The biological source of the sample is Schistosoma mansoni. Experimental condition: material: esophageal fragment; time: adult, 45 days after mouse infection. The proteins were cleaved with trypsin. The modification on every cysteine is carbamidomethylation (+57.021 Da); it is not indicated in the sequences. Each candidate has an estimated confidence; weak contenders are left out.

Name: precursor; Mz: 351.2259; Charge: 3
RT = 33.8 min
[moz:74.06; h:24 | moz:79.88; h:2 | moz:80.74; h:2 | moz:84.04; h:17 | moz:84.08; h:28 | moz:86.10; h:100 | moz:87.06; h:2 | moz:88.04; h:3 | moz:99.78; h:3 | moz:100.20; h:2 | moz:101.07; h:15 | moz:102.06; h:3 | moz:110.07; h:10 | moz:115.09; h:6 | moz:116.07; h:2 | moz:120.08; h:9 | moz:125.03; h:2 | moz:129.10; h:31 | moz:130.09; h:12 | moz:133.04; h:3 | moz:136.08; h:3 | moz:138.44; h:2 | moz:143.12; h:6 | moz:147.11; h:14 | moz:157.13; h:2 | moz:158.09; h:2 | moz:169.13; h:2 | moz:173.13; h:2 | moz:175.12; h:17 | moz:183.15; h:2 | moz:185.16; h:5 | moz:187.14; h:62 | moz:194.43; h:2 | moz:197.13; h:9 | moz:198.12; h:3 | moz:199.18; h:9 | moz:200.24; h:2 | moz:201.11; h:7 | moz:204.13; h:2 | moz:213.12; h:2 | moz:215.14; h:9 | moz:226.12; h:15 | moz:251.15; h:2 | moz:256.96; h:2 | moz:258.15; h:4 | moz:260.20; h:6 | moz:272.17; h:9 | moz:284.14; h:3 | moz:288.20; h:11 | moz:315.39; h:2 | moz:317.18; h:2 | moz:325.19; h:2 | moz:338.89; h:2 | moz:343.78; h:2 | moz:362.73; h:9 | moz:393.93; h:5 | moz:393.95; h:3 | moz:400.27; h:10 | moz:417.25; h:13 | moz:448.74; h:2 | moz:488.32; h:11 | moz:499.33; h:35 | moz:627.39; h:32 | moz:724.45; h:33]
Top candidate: TLIPQVKPR [0.99]
Molecular formula: C48H86N14O12 | Calculated mass: 1050.6550 Da | Intensity explained: 66% | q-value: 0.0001 | Protein's organism: Schistosoma mansoni | Order not shown by the fragments: T1-L2
Peak identities: 86.10: Imm-L/I | 187.14: a2 | 499.33: y4 | 724.45: y6 | 627.39: y5 | 84.08: Imm-K-NH3 | 74.06: a1 | 175.12: y1 | 84.04: Imm-Q-NH3 | 101.07: Imm-Q | 226.12: int. PQ | 400.27: y3 | 362.73: y6++ | 215.14: b2 | 197.13: b2-H2O | 272.17: y2 | 198.12: int. PQ-CO | 325.19: int. PQV | 158.09: y1-NH3